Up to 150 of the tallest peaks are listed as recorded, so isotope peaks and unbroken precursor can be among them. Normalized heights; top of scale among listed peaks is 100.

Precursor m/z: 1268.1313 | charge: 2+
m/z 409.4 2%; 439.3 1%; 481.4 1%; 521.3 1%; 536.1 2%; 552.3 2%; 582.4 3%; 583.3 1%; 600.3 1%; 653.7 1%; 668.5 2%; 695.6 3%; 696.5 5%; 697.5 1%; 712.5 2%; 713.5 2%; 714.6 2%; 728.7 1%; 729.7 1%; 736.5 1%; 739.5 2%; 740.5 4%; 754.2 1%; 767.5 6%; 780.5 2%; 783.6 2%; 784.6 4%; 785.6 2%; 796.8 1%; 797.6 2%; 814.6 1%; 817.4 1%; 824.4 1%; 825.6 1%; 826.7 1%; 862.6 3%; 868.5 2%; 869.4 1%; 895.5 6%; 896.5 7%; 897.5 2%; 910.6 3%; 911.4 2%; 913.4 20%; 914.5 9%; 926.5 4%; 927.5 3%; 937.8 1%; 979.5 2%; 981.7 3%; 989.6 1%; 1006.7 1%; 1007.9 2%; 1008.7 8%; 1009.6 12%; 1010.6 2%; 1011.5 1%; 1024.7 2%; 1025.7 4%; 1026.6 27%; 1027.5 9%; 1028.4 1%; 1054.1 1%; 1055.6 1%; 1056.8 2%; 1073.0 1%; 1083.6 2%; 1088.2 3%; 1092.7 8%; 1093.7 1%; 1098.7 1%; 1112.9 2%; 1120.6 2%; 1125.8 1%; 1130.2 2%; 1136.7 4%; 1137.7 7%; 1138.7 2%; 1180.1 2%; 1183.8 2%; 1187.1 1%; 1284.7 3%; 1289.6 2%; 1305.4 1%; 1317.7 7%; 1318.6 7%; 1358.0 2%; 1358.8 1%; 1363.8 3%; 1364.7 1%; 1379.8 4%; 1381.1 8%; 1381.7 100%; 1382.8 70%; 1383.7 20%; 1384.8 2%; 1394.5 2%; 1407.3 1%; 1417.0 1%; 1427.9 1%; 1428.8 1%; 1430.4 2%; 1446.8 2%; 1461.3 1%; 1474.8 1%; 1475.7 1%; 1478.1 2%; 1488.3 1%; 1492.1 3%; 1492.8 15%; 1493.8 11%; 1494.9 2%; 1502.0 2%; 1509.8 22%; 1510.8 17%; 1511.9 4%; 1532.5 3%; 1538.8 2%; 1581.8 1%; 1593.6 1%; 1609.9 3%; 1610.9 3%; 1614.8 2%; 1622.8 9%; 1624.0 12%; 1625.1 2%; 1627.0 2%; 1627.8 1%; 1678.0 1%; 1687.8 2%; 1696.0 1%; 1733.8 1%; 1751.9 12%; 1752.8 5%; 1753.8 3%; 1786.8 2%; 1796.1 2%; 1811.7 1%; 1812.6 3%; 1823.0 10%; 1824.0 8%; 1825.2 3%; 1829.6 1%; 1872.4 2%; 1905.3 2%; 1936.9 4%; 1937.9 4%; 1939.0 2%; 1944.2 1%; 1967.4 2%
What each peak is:
1381.7 y13
1382.8 y13 isotope
1026.6 b10
1509.8 y14
913.4 b9
1510.8 b15
1492.8 b15-H2O
1009.6 b10-NH3
1751.9 y16
1823.0 y17
1027.5 b10 isotope
1622.8 y15
914.5 b9 isotope
1824.0 y17 isotope
1137.7 b11-NH3
896.5 b9-NH3
895.5 b9-H2O
767.5 b8-NH3
1752.8 y16 isotope
696.5 b7-NH3
1136.7 b11-H2O
926.5 y8
1511.9 b15 isotope
1379.8 b14
740.5 y6
1025.7 y9
582.4 b6-H2O
1609.9 b16
1610.9 b16 isotope
1363.8 y13-H2O
927.5 y8 isotope
1284.7 y12
713.5 b7
897.5 b9-NH3 isotope
1138.7 b11-NH3 isotope
1010.6 b10-NH3 isotope
697.5 b7-NH3 isotope
Rank 1: GNTEVVIAEIQPGAMVGEM(+15.99)ALFDK (90%)
Explained intensity: 62% | Backbone bonds with an ion: 10 of 23 | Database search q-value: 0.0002 | Protein's organism: Bdellovibrio bacteriovorus | Order not shown by the fragments: G1-I7, G13-A14, G17-E18, M19-K24

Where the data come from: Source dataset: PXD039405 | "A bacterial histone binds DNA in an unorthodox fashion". Enzyme used for proteolysis: trypsin. Fragmented using CID. MS2 resolution: low (0.5 m/z tolerance).